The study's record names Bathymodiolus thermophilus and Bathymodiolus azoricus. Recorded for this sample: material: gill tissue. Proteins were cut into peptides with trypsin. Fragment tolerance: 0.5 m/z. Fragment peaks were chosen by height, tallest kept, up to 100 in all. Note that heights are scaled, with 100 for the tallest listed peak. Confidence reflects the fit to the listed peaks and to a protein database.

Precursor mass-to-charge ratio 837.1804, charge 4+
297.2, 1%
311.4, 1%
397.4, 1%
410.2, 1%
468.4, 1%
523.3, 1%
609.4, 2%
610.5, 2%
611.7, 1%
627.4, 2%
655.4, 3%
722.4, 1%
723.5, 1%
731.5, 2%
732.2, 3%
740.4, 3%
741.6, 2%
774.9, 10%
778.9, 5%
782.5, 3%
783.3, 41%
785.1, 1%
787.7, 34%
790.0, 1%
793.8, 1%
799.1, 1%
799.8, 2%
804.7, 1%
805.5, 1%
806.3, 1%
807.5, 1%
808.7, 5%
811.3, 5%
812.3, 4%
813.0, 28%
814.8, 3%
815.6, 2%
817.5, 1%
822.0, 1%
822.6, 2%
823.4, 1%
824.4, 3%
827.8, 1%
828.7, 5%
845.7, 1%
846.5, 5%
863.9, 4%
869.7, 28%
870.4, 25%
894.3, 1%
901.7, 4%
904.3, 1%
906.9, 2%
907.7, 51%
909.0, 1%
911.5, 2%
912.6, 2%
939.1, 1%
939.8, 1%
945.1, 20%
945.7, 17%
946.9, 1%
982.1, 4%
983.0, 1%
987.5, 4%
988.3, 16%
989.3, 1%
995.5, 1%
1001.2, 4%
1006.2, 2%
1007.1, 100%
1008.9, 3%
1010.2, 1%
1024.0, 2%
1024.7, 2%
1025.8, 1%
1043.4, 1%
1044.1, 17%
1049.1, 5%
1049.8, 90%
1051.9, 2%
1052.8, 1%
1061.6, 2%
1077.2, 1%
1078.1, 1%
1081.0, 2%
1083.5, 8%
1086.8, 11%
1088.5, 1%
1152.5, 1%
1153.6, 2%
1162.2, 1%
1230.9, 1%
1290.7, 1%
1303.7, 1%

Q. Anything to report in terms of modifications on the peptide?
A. No.

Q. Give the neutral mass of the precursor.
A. The m/z less the proton mass (1.00728), all multiplied by 4, is 3344.692 Da.

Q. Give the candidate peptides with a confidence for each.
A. VTQGQLLATLENDRAQAGYYEIESQVAHLK (confident, 99%)

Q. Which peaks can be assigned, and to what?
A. 627.4: b6; 740.4: b7; 782.5: y7; 811.3: b8; 870.4: b16²⁺; 945.1: y25³⁺; 982.1: y17²⁺

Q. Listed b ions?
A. b6, b7, b8 and b16.

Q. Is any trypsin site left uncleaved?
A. 1, located after R14.

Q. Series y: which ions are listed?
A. y7, y17 and y25.

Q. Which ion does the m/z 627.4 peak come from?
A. Peak m/z 627.4 -> b6: the first 6 residues (VTQGQL), charge 1+.